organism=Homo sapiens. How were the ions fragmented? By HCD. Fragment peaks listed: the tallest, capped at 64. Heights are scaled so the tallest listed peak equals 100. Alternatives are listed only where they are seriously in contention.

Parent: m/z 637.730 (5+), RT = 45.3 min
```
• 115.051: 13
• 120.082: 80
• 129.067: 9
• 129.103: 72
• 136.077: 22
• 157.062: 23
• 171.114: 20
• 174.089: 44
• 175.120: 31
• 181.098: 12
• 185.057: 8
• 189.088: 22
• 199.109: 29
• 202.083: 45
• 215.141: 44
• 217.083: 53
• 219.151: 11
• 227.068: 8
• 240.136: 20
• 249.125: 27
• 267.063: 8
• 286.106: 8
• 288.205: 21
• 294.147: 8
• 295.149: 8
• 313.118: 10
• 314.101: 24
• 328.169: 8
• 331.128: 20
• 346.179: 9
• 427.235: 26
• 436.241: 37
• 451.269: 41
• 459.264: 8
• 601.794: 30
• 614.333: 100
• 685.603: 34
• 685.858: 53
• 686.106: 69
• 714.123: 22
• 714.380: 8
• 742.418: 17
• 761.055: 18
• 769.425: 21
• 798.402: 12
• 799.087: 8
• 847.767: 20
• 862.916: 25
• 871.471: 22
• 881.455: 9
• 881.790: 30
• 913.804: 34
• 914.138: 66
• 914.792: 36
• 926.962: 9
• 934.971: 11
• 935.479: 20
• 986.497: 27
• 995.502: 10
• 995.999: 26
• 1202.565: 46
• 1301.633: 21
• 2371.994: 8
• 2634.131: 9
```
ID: [Acetyl]-QLVQRAAEEKHKEFFVSEDEKYYLR (confidence 0.99)
Modified residues: acetylation on the N-terminus
Elemental formula: C144H218N38O44
Calculated monoisotopic mass: 3183.5989 Da
Bonds covered: 13 of 24
Source protein: tRNA wybutosine-synthesizing protein 5 (TYW5, A2RUC4)
Protein positions: 84-108
Species: Homo sapiens
Neutral mass: 3183.614 Da
Annotated peaks:
| m/z | ion |
|---|---|
| 614.33 | y4 |
| 120.08 | imm F |
| 1202.57 | y9 |
| 451.27 | y3 |
| 436.24 | y6++ |
| 175.12 | y1 |
| 601.79 | y9++ |
| 986.50 | y7 |
| 427.24 | y6-H2O++ |
| 862.92 | y13++ |
| 871.47 | y6 |
| 136.08 | imm Y |
| 1301.63 | y10 |
| 288.21 | y2 |
| 742.42 | y5 |
| 798.40 | y12++ |
| 995.50 | y15++ |
| 926.96 | y14++ |